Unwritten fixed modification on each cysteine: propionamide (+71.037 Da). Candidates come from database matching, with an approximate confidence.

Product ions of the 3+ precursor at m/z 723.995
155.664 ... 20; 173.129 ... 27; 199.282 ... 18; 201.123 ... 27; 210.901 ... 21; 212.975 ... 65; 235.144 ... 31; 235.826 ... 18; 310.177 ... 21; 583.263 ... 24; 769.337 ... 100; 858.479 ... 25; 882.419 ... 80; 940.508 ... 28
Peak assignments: 310.18 -> y2 +YK, 583.26 -> y5 +SGE, 769.34 -> y7 +GE, 882.42 -> y8 +L, 173.13 -> internal-SI-CO, 201.12 -> internal-SI
Shortlist:
1. ETNPDTETEASILGESGEYK (60%)

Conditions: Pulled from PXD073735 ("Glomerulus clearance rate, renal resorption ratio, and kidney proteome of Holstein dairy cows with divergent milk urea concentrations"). The sample derives from Bos taurus. Conditions of this sample: strain: German Holstein; material: kidney cortex and medulla; medium: total mixed ration, 15% crude protein. Protease: trypsin. Instrument = Q Exactive HF.